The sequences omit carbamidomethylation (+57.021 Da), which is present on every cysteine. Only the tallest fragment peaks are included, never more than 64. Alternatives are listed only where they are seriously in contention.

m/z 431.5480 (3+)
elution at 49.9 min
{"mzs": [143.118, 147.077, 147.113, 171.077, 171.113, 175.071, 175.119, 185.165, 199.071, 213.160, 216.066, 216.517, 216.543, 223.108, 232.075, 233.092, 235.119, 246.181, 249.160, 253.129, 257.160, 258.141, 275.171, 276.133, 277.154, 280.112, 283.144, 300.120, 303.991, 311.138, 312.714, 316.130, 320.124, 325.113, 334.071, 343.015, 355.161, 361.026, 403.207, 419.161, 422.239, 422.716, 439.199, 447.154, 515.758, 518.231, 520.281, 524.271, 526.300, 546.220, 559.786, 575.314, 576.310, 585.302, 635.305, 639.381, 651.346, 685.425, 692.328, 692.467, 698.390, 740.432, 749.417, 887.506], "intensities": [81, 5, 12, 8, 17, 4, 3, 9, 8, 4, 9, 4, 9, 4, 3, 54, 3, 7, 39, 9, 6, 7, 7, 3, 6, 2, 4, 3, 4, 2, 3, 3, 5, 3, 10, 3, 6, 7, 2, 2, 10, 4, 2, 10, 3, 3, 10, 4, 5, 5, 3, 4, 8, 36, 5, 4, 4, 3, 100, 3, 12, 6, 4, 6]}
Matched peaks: y1 at 147.113, y4 at 526.300, y5 at 639.381, y6 at 740.432, y7 at 887.506, y8(2+) at 524.271, y9(2+) at 559.786, b2 at 175.071, y8-NH3(2+) at 515.758, a2 at 147.077
Candidates, best first:
  SSACFTLHELK	fairly high
PTMs: only the fixed ones
Molecular formula: C56H89N15O18S
Precursor error: -0.7 ppm
Explained intensity: 8%
Bond coverage: 7 of 10
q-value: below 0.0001
Organism: Bos taurus
Precursor neutral mass: 1291.622 Da

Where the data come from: In terms of species, the sample is from Bos taurus. Sample details: material: testes parenchyma. Protein cleavage by trypsin. Fragment spectra were generated by HCD and measured on Q Exactive.